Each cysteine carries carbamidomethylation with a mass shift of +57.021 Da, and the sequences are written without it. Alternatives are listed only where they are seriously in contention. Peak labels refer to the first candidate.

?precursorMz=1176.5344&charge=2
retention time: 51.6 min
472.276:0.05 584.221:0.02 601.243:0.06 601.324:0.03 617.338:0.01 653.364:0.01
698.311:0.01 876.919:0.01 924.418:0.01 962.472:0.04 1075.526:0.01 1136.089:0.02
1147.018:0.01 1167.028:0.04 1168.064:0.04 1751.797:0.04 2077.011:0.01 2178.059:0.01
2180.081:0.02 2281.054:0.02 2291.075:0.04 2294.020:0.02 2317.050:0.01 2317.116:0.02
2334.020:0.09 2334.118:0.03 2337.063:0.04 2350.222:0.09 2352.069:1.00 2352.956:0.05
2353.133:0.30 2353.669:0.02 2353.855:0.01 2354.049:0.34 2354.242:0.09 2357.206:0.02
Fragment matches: y4 at 472.276 | b5-NH3 at 584.221 | b5 at 601.243 | y5 at 601.324 | b6 at 698.311 | y8 at 962.472 | y17 at 1751.797 | prec at 2352.069
Match: QIDDEPYGGGAGMVMMVEPLDK
Posterior probability: 0.60
Other possibilities: something else, probability 0.40
Measured neutral mass: 2351.054 Da

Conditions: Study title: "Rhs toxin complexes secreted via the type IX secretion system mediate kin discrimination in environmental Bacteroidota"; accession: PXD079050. Taxonomy: Chryseobacterium nematophagum. The sample: material: culture supernatant (secreted proteins); time: overnight culture; extract: TCA precipitation. The proteins had been digested by trypsin. The instrument used was timsTOF HT.